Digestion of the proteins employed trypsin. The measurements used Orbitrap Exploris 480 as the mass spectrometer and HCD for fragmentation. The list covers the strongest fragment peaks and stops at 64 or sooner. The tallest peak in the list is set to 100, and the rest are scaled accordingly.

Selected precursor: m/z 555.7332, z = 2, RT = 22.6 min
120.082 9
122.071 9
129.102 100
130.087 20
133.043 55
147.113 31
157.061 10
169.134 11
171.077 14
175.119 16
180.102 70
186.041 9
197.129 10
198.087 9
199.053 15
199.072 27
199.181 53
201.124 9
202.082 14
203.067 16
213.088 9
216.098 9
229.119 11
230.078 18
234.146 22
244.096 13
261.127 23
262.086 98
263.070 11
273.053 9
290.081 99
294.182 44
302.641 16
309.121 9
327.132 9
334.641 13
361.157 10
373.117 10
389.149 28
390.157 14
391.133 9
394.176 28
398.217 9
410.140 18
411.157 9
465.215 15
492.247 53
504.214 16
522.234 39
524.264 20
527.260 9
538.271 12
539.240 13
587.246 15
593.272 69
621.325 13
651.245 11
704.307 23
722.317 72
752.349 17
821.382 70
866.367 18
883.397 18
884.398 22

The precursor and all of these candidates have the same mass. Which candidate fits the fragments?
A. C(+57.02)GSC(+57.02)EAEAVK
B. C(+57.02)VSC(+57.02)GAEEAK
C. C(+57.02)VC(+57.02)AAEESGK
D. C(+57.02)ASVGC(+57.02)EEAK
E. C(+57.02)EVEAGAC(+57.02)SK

Choose E, C(+57.02)EVEAGAC(+57.02)SK. Matches (b and y ions) = 1 for A, 1 for B, 1 for C, 1 for D and 10 for E.

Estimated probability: 99%
Explained peaks: 129.102 -> y1-H2O | 130.087 -> y1-NH3 | 133.043 -> a1 | 147.113 -> y1 | 201.124 -> internal-EV-CO | 229.119 -> internal-EV | 234.146 -> y2 | 262.086 -> a2 | 290.081 -> b2 | 361.157 -> a3 | 389.149 -> b3 | 394.176 -> y3 | 465.215 -> y4 | 522.234 -> y5 | 593.272 -> y6 | 704.307 -> y7-H2O | 722.317 -> y7 | 821.382 -> y8